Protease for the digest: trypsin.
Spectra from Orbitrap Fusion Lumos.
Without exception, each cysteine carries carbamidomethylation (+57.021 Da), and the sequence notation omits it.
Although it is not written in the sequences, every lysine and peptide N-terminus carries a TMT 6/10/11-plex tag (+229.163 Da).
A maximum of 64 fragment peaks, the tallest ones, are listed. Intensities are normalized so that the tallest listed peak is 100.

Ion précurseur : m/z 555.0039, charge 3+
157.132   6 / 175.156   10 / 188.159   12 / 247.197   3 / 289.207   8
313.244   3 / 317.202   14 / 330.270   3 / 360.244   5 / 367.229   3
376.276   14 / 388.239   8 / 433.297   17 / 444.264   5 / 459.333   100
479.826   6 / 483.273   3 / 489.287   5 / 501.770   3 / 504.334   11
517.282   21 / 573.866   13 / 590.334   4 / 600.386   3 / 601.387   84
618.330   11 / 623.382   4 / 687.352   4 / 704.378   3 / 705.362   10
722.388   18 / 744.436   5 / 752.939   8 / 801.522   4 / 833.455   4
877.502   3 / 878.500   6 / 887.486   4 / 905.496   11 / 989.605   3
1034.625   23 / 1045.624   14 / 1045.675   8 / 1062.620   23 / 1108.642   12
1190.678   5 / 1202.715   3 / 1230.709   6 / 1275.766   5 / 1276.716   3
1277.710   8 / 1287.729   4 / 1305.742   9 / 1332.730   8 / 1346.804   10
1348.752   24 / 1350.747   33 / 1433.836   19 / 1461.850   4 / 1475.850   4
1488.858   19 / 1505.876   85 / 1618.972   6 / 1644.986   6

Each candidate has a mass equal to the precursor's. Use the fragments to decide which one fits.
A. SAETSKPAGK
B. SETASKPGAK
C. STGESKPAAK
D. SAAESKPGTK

(A)
Matched b and y ion counts: 17 for A, 11 for B, 5 for C and 6 for D.

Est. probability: 99%
Labelled peaks: {"y1": 376.276, "y2": 433.297, "y3": 504.334, "y4": 601.387, "y5^2+": 479.826, "y6": 1045.675, "y7^2+": 573.866, "y8": 1275.766, "y9": 1346.804, "b1": 317.202, "b2": 388.239, "b3": 517.282, "b4": 618.330, "b5": 705.362, "b6": 1062.620, "b8": 1230.709, "b9": 1287.729, "b5-18": 687.352, "a1": 289.207, "a2": 360.244, "a3": 489.287, "a4": 590.334, "a6": 1034.625, "a8": 1202.715}